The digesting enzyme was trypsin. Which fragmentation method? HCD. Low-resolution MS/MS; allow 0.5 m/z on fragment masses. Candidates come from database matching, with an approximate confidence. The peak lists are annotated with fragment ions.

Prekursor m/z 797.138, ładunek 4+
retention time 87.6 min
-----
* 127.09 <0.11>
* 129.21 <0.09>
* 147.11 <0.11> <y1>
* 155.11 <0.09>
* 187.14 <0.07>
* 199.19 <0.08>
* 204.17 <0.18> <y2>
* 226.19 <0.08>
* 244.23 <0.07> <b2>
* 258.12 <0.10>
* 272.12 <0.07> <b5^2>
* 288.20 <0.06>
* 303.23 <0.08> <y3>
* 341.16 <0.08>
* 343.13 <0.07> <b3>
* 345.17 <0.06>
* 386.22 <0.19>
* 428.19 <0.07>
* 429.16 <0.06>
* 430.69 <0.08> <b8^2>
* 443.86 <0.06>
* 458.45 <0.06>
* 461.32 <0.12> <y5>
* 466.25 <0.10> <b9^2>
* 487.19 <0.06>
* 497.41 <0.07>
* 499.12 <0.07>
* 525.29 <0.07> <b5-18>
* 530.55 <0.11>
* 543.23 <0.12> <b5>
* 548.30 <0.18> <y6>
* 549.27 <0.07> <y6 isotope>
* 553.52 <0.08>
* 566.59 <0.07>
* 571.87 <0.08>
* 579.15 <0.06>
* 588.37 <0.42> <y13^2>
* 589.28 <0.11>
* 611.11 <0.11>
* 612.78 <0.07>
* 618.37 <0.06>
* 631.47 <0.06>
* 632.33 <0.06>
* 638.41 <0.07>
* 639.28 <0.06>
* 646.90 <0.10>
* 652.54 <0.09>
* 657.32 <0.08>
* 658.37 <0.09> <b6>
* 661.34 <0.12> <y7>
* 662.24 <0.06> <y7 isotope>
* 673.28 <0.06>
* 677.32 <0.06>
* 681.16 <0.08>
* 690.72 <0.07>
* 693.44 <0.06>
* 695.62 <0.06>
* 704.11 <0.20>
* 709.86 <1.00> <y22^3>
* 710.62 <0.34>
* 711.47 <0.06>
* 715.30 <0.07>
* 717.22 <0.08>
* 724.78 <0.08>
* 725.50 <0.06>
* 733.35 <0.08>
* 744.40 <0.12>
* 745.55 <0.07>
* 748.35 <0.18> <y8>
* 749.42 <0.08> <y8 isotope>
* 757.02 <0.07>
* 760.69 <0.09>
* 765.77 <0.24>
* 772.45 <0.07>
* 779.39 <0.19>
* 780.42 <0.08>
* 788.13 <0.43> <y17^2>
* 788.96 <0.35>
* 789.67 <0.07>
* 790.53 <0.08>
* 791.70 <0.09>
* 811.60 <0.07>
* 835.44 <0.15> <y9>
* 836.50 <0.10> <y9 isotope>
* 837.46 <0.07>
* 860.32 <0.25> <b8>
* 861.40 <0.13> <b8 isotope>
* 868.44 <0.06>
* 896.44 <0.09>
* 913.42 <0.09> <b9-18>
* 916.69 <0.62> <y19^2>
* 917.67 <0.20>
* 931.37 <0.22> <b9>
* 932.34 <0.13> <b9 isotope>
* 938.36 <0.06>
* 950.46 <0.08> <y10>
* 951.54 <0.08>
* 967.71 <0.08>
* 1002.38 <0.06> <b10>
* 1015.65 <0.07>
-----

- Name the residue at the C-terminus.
  The residue is lysine (K).

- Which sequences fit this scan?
  1) KDVSLDSDAAGPPTPC[Carbamidomethyl]KPSSPGADSSLSSAVGK [0.99]